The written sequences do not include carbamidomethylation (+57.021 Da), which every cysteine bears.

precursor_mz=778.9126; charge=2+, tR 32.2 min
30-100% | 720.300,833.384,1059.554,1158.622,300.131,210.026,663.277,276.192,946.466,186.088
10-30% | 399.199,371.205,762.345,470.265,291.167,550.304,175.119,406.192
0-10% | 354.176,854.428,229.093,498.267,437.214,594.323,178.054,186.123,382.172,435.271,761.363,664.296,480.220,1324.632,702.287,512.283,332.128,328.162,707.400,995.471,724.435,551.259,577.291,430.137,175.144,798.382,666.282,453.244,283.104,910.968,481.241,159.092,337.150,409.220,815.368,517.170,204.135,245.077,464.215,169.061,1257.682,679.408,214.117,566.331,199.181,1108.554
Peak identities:
  169.06 b2-NH3
  186.09 b2
  186.12 y2-H2O
  204.14 y2
  214.12 internal-NV
  229.09 internal-NN
  283.10 b3-NH3
  291.17 y3
  300.13 b3
  328.16 internal-NNV
  371.21 a4
  382.17 b4-NH3
  399.20 b4
  406.19 y4
  430.14 internal-GPCD
  481.24 b5-NH3
  498.27 b5
  517.17 internal-PCDSG
  594.32 b6-NH3
  663.28 y6
  702.29 y7-H2O
  720.30 y7
  724.44 b7
  815.37 y8-H2O
  833.38 y8
  946.47 y9
  1059.55 y10
  1158.62 y11
  1257.68 y12
Putative IDs:
#1 ANNVVLLLGPCDSGK: 0.99
PTMs: only the fixed ones
Formula: C66H113N19O22S
Calculated monoisotopic mass: 1555.8028 Da

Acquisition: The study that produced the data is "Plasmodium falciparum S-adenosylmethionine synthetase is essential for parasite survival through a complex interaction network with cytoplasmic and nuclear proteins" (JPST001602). Sample details: organism: Plasmodium falciparum; strain: NF54; extract: streptavidin pull-down of biotinylated proteins; method: nanoLC-MS/MS Orbitrap Exploris 480 DDA positive mode. The proteins had been digested by trypsin. Tandem mass spectra were obtained by HCD.